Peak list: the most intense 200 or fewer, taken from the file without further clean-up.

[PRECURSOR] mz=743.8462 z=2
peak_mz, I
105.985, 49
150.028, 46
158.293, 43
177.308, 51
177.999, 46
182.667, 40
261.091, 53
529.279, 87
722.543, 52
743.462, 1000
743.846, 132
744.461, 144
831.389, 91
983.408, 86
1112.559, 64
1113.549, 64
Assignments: b2 at 261.091; prec^2 at 743.846; y7 at 831.389; y10 at 1112.559
Possible peptides:
1) EMNPALGIDC(mmts)LHK	90%
Elemental formula: C62H103N17O19S3 | Monoisotopic mass: 1485.6778 Da | Share of listed intensity explained: 17% | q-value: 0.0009 | Neutral mass: 1485.678 Da | Order not fixed by the main ion series: E1-M2, P4-L6, G7-K13

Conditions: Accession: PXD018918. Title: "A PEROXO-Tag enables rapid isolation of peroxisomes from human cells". Taxon: Homo sapiens. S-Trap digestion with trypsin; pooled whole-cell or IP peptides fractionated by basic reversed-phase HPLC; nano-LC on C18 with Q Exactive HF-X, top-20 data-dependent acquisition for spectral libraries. Sample conditions: strain: HEK293T; material: whole-cell lysate; extract: none (whole-cell digest); pool: Control-PEROXO and HA-PEROXO cells combined, high pH fractionated. Enzyme: trypsin. The peptides were measured on Q Exactive HF-X.